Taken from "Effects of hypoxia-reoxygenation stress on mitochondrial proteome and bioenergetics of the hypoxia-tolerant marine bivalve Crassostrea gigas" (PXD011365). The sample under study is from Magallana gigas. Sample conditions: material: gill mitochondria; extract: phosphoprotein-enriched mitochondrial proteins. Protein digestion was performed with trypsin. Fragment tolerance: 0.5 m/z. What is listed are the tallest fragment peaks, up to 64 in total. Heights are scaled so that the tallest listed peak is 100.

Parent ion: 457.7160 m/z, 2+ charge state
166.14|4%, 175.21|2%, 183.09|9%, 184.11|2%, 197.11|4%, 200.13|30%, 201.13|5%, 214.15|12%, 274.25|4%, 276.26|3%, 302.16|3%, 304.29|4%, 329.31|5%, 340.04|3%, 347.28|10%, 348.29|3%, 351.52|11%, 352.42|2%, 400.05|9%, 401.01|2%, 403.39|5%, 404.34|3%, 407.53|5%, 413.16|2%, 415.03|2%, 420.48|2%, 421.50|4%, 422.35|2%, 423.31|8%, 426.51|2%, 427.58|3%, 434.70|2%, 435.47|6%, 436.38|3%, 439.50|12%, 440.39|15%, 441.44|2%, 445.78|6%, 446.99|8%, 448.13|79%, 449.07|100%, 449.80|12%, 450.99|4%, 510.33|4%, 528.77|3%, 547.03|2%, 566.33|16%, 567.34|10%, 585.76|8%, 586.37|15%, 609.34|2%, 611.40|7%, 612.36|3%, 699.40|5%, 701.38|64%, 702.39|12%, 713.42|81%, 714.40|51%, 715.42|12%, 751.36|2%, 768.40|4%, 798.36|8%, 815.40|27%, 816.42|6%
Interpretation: VNDYFEK
P(correct): 99%
Runners-up: n/a
Mods: none
Elemental formula: C42H59N9O14
Calculated mass: 913.4181 Da
Precursor error: -0.8 ppm
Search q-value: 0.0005
Order not shown by the fragments: none
Marked peaks: 276.26 -> y2+, 423.31 -> y3+, 586.37 -> y4+, 701.38 -> y5+, 351.52 -> y5++, 815.40 -> y6+, 214.15 -> b2+, 329.31 -> b3+, 768.40 -> b6+, 798.36 -> y6-NH3+, 197.11 -> b2-NH3+, 751.36 -> b6-NH3+, 449.07 -> parent-H2O++, 702.39 -> y5+ 13C, 816.42 -> y6+ 13C